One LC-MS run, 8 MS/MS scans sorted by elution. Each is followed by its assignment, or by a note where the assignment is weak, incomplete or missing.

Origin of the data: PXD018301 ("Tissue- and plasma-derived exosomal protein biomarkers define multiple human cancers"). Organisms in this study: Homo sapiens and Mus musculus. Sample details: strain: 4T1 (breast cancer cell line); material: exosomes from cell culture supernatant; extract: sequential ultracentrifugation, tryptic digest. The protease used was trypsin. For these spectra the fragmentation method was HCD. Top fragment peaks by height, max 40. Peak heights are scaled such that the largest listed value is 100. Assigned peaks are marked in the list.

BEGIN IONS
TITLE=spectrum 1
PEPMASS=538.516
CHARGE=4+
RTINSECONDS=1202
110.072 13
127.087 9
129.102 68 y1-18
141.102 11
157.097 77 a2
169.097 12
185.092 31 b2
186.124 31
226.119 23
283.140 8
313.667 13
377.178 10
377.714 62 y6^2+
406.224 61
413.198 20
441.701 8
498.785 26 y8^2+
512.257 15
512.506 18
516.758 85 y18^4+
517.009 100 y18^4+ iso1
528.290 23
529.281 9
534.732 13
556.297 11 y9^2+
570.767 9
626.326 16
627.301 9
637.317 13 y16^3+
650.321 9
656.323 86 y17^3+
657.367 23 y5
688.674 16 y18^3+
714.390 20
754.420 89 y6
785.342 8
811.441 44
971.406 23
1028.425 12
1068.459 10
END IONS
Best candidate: SPGTRPEDEADGK[Carbamidomethyl]PPQREK
Confidence: less likely
Close rivals: SPGTRPEDEADGKPPQRE[Carbamidomethyl]K (less likely)
These differ only in where the modification sits.

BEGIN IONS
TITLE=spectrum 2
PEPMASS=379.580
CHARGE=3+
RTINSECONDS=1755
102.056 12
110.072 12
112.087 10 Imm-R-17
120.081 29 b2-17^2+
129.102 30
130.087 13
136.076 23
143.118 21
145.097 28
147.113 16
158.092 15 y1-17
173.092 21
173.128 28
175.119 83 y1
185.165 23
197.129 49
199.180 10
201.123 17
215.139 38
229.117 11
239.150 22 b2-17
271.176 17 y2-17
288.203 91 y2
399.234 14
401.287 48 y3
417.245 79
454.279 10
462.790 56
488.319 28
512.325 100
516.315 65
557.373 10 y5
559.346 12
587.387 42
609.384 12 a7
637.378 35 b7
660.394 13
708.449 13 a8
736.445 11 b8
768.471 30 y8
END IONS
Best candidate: RVLPGGGVLLR
Confidence: almost certain
Protein match: A disintegrin and metalloproteinase with thrombospondin motifs 13 (Adamts13, Q769J6) | Termini: one end was not made by the enzyme | Order not fixed by the main ion series: R1-L3, P4-G6

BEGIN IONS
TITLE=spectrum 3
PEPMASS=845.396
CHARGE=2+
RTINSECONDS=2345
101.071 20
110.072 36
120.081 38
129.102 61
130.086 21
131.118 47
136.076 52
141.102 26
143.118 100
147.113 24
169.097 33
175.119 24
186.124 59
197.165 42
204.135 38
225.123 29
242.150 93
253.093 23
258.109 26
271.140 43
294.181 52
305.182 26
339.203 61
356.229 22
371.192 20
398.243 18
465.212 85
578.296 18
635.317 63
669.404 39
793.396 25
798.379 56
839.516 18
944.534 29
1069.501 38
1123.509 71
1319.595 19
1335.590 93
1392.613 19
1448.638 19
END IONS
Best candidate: no confident match

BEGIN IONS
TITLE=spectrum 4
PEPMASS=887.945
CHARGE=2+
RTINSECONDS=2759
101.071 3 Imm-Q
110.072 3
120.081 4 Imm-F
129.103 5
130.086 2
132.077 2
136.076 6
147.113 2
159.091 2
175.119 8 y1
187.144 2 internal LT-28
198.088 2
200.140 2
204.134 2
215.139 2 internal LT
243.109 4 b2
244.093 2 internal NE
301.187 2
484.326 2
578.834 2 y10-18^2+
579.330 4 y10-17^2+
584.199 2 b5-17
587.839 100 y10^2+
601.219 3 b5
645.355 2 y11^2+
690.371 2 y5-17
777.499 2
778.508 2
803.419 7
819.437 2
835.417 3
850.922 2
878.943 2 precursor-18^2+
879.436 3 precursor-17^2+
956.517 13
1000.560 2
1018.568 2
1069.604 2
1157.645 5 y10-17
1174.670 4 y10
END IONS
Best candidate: [Carbamidomethyl]-GQNEDPGSLLTQFRR
Confidence: less likely

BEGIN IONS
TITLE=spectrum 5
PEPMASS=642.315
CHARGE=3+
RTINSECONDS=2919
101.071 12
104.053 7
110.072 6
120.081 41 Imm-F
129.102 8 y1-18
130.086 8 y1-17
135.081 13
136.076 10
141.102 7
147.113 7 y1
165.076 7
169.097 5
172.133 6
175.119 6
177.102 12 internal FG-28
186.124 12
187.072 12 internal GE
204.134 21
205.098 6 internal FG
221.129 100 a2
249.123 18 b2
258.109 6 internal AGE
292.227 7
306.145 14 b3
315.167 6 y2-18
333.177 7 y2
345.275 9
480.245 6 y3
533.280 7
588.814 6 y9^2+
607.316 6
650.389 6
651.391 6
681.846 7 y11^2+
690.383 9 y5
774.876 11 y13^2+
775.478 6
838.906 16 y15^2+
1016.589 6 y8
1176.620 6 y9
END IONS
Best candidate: TFGAGEADC[Carbamidomethyl]GLRPLFE[Carbamidomethyl]K
Confidence: more likely than not
Close rivals: TFGAGEADC[Carbamidomethyl]GLRPLFEK[Carbamidomethyl] (less likely)
These differ only in where the modification sits.

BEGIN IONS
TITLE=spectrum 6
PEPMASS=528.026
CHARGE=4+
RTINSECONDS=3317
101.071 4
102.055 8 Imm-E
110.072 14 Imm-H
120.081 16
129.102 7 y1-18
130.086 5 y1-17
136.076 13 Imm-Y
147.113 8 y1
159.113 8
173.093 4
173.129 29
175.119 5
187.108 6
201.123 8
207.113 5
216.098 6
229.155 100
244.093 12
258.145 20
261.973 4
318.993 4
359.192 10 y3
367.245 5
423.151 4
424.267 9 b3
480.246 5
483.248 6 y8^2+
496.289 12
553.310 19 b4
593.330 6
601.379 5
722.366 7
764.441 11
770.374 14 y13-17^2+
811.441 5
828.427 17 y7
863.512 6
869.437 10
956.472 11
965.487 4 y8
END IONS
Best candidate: [Carbamidomethyl]-RPIELSDYIHPVC[Carbamidomethyl]LPDK
Confidence: less likely

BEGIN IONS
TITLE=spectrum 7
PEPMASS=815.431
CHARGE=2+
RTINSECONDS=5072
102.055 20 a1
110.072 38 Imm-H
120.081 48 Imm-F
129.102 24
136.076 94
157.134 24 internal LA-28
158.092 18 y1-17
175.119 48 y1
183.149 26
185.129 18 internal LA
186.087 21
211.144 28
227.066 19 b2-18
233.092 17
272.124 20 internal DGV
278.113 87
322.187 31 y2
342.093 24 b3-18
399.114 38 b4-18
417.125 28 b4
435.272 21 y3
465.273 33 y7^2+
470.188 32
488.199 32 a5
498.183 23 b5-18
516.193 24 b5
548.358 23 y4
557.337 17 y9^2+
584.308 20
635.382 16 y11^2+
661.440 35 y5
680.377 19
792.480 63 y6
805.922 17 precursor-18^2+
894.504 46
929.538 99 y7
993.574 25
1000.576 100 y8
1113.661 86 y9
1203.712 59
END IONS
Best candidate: EDDGVLAHMLLIFR isolated at M+1
Confidence: almost certain
Protein match: Transmembrane protease serine 11E (Tmprss11e, Q5S248) | Order not fixed by the main ion series: E1-D3

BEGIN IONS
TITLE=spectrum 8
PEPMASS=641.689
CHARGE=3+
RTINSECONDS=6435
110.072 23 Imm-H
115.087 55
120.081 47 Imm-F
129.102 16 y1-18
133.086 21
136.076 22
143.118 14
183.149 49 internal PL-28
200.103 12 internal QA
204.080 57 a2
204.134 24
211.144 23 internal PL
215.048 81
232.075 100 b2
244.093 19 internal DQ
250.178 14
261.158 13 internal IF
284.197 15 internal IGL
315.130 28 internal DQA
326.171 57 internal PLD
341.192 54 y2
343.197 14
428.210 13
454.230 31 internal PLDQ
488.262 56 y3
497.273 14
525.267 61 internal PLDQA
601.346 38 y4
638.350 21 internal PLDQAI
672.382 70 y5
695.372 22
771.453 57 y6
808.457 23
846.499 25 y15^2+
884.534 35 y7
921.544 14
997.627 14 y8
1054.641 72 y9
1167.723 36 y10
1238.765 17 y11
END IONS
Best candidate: AC[Carbamidomethyl]PLDQAIGLLVAIFH[Carbamidomethyl]K
Confidence: about even
Close rivals: AC[Carbamidomethyl]PLDQAIGLLVAIFHK[Carbamidomethyl] (less likely)
These differ only in where the modification sits.